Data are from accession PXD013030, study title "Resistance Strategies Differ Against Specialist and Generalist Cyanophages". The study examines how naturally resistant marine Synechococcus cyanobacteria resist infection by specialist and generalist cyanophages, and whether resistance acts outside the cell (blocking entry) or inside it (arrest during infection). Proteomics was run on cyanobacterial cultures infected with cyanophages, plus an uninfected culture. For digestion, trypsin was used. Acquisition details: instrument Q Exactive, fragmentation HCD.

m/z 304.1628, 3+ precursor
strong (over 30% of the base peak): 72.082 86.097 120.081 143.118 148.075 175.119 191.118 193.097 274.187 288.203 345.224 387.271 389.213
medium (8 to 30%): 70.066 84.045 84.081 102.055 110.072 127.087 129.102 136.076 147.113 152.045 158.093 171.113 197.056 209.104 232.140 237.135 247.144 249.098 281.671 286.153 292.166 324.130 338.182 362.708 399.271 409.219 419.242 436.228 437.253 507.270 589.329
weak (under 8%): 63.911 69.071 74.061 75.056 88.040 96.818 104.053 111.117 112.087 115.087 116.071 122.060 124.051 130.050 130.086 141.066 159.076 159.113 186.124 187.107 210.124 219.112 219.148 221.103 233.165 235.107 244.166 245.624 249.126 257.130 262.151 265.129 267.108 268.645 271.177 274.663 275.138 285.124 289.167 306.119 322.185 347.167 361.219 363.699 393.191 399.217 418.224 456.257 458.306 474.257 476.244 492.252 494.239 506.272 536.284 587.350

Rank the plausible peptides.
GEHLEGLR
Match probability: 99%

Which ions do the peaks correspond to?
imm(L/I) 86.097
y2 288.203
y1 175.119
y3 345.224
imm(H) 110.072
imm(E) 102.055
y1-NH3 158.093
b3 324.130
imm(E-H2O) 84.045
y6^2 362.708
y5 587.350
y4-H2O 456.257
y7-H2O^2 418.224
y2-NH3 271.177
b3-H2O 306.119
imm(R-NH3) 112.087
b4^2 219.112
a2 159.076